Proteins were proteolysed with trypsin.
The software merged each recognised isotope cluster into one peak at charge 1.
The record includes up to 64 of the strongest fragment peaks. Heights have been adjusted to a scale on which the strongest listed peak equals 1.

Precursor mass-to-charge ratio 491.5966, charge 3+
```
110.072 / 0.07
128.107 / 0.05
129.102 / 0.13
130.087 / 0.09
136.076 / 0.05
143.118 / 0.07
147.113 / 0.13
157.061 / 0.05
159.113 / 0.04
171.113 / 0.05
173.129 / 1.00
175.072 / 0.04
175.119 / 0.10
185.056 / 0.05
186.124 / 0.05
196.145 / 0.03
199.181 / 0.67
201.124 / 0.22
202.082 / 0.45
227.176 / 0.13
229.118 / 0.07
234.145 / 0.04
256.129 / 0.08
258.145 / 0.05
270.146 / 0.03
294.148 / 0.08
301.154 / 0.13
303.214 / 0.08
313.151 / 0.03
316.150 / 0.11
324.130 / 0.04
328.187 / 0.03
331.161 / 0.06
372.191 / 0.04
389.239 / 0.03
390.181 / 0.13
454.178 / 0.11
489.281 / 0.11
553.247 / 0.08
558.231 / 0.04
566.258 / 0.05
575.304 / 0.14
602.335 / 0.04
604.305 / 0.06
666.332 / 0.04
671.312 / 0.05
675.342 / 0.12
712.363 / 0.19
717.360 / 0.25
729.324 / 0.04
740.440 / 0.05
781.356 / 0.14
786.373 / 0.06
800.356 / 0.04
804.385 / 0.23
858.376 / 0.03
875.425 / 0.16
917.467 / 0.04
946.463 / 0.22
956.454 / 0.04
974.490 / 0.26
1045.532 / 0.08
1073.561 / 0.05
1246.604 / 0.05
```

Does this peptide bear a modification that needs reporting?
None to report.

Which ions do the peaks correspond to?
- y(1) +K, 147.113
- y(3) +LE, 389.239
- y(5) +GE, 575.304
- y(6) +H, 712.363
- y(7) +Y, 875.425
- y(8) +A, 946.463
- y(9) +V, 1045.532
- y(11) +SN, 1246.604
- b(2) +II, 227.176
- y(1)-H2O, 129.102
- y(1)-NH3, 130.087
- y(2)-H2O, 258.145
- a(2), 199.181
- int. HGE, 324.130
- imm. H, 110.072
- imm. Y, 136.076

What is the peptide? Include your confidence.
IISNVAYHGELEK, confident, 99%

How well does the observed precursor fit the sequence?
Calculated m/z: 491.5963; error: +0.6 ppm.

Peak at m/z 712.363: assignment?
m/z 712.363 is labelled y(6), which refers to the last 6 residues (HGELEK), charge 1+.